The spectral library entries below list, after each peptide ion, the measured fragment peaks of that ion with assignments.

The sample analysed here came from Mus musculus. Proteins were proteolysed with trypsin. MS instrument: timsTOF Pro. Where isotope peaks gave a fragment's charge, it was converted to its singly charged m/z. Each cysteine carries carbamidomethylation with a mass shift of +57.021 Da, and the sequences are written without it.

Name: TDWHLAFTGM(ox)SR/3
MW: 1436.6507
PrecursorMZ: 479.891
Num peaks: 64
245.127 4 y2-NH3+
251.149 5 internal HL
262.151 6 y2+
270.611 4 b4++
322.186 7 internal HLA
324.144 27 internal WH
331.094 4
339.672 3
345.188 6 y3-CH4SO+
373.178 4
375.185 4
387.214 3
391.038 5
403.209 8
421.162 10
437.226 12 internal WHL
439.171 35 internal DWH
459.229 6
466.207 70 y4+
486.253 13
503.256 60 y5-CH4SO+
508.269 10 internal WHLA
509.253 13 y9-H2O++
512.225 23 a4+
522.210 14 b4-H2O+
540.218 42 b4+
552.255 21 internal DWHL
567.255 100 y5+
579.299 13
623.293 13
625.312 7 a5+
635.293 14 b5-H2O+
636.810 8
638.289 4
650.324 49 y6-CH4SO+
653.304 37 b5+
696.345 7 a6+
703.344 8
706.331 5 b6-H2O+
707.340 8
714.323 78 y6+
721.363 33 y7-CH4SO+
724.339 66 b6+
767.348 4 y7-H2O+
770.358 9
785.359 43 y7+
817.368 6
834.445 30 y8-CH4SO+
843.409 3 a7+
871.410 13 b7+
880.438 7 y8-H2O+
898.443 36 y8+
970.448 7
999.481 4
1035.500 32 y9+
1049.490 8
1139.570 11
1204.562 22 y10-NH3+
1204.606 36
1221.579 27 y10+
1247.575 4
1319.590 14 y11-NH3+
1336.606 30 y11+
1390.614 15
ID confidence: 0.99

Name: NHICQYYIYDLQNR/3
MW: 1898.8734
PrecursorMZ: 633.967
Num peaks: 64
246.125 3
252.110 5 b2+
279.144 4
302.140 6
319.447 4
327.147 3 b5++
366.675 3
378.478 7
382.185 6
394.678 10
399.186 3
417.219 10 y3+
425.167 6
431.186 3
449.281 4
455.237 3
461.229 7
468.177 3
468.729 3
482.200 3
508.191 3 b4-NH3+
525.216 14 b4+
526.262 5
530.304 25 y4+
539.282 5
551.738 4
554.241 4
559.332 6
564.529 6
565.244 6 internal ICQY
591.639 4
609.892 5
625.843 5
629.321 4
645.330 43 y5+
649.289 4
653.283 55 b5+
660.307 5
686.348 6
728.304 4
736.322 6
737.330 6
741.402 5
741.668 5
757.750 7
764.357 5
771.315 6
772.352 5
790.354 6
808.392 100 y6+
816.347 45 b6+
816.478 3
848.446 3
921.480 26 y7+
948.469 4
949.459 34
979.409 24 b7+
1076.502 5
1092.486 8 b8+
1897.863 6
2065.912 6
2159.253 7
2186.241 7
2367.327 31
ID confidence: 0.99

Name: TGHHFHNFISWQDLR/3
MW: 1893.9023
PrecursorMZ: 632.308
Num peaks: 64
288.202 16 y2+
296.135 3 b3+
337.650 4
345.167 4
348.142 4
371.679 3
387.200 3 internal ISW
433.195 5 b4+
437.726 3
481.217 4
531.288 10 y4+
538.957 4
552.267 3
570.512 3
580.286 6
588.300 3
595.347 3
598.799 3
634.066 3
634.344 4
652.324 3
655.308 4
690.752 3
717.325 10 b6+
717.366 29 y5+
722.550 3
731.862 3 y11++
733.361 3
779.395 4
786.341 4
787.373 4 y6-NH3+
801.391 4
804.398 100 y6+
804.866 11
820.364 3
822.137 3
831.366 32 b7+
917.484 18 y7+
950.437 34 a8+
978.429 39 b8+
1021.488 4
1045.486 3
1063.529 7
1064.550 6 y8+
1074.497 3 b9-NH3+
1091.512 18 b9+
1160.536 13 b10-H2O+
1178.542 11 b10+
1178.601 4 y9+
1225.464 6
1225.663 4
1225.867 5
1226.069 6
1364.624 3 b11+
1433.627 8
1589.676 4
1599.780 10 y12+
1614.873 5
1713.929 7
1736.831 5 y13+
1827.023 4
1876.885 17
1892.948 7
1894.909 83 precursor+
ID confidence: 0.99

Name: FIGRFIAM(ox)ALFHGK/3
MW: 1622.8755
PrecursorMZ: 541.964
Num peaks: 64
233.164 14 a2+
341.192 16 y3+
388.220 16
390.234 5
406.673 5
409.230 6
435.533 7
439.226 6
446.286 8
488.260 24 y4+
528.312 5
538.833 6
571.247 5
574.292 5
593.352 7 a5+
594.876 8
601.345 12 y5+
601.710 6
610.353 5
619.075 5
621.350 9 b5+
638.294 6
672.380 40 y6+
692.352 16
706.436 30
708.403 6
721.360 6
754.420 6
787.384 9
805.468 17 b7+
814.476 5
819.423 7 y7+
952.499 6
952.509 8 b8+
959.541 8 b9-CH4SO+
986.435 10
989.560 12
1002.466 7
1019.500 12
1023.540 5 b9+
1065.467 8
1071.619 6
1073.637 6
1073.659 9
1083.572 13
1090.617 11
1101.568 5
1160.608 11
1167.664 28
1196.671 8
1229.638 8
1240.619 7
1279.661 5
1281.752 14
1299.728 57 y12-CH4SO+
1327.703 5
1363.728 100 y12+
1412.797 30
1476.814 49 y13+
1526.865 10
1624.734 12
1624.929 12
1627.075 5
1752.146 5
ID confidence: 0.99